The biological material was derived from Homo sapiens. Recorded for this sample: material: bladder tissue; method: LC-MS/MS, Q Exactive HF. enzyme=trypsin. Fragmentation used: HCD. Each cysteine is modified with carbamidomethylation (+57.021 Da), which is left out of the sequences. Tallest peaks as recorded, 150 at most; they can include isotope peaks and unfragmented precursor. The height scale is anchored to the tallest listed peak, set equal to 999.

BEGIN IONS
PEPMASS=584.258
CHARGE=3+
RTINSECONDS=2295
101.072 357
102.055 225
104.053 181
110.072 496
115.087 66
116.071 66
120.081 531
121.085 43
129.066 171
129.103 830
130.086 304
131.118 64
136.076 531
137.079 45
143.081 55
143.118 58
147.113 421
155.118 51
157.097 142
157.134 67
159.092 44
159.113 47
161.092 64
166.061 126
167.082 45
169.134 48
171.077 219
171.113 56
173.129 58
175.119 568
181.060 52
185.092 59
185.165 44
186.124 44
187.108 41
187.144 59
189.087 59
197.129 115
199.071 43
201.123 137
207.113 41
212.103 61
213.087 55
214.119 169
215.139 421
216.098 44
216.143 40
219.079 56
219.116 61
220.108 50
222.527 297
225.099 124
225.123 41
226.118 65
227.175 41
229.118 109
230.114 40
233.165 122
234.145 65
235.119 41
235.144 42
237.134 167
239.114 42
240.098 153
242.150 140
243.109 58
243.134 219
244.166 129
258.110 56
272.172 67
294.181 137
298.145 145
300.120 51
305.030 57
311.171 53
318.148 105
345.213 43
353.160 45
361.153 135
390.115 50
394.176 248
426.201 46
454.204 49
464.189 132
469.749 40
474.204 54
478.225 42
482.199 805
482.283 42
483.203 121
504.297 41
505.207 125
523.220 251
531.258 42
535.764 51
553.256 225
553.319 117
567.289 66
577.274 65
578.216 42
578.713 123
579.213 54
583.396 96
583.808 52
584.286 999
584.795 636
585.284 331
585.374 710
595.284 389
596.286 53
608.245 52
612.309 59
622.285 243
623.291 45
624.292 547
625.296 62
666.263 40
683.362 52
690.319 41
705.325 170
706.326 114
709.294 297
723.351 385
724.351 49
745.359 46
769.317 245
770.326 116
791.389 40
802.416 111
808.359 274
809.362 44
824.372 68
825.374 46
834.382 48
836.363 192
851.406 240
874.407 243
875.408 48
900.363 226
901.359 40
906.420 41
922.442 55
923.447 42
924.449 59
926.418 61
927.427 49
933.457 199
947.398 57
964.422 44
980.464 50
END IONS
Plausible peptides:
#1 HSAGELQQMM(+15.99)VECSK (fairly confident, 85%)
#2 HSAGELQQM(+15.99)MVECSK (doubtful, 15%)
Monoisotopic mass: 1749.7484 Da; Protein match: Carnitine O-palmitoyltransferase 2, mitochondrial (CPT2, P23786); Organism: Homo sapiens
Peak labels (best match):
  129.103 y1-H2O
  482.199 b5
  110.072 imm H
  147.113 y1
  595.284 b6
  723.351 b7
  101.072 imm Q
  130.086 y1-NH3
  523.220 y4
  394.176 y3
  769.317 y6
  622.285 y5
  851.406 b8
  900.363 y7
  102.055 imm E
  836.363 y7-CH4SO
  104.053 imm M
  705.325 b7-H2O
  240.098 internal-AGE-H2O
  298.145 b6++
  464.189 b5-H2O
  505.207 y4-H2O
  225.099 b2
  483.203 b5 isotope
  770.326 y6 isotope
  706.326 b7-H2O isotope
  567.289 a6
  577.274 b6-H2O
  234.145 y2
  258.110 internal-AGE
  596.286 b6 isotope
  454.204 a5
  724.351 b7 isotope
  834.382 b8-NH3
  426.201 b8++
  353.160 b4
  623.291 y5 isotope
  216.098 internal-SAG
  964.422 b9-H2O
  901.359 y7 isotope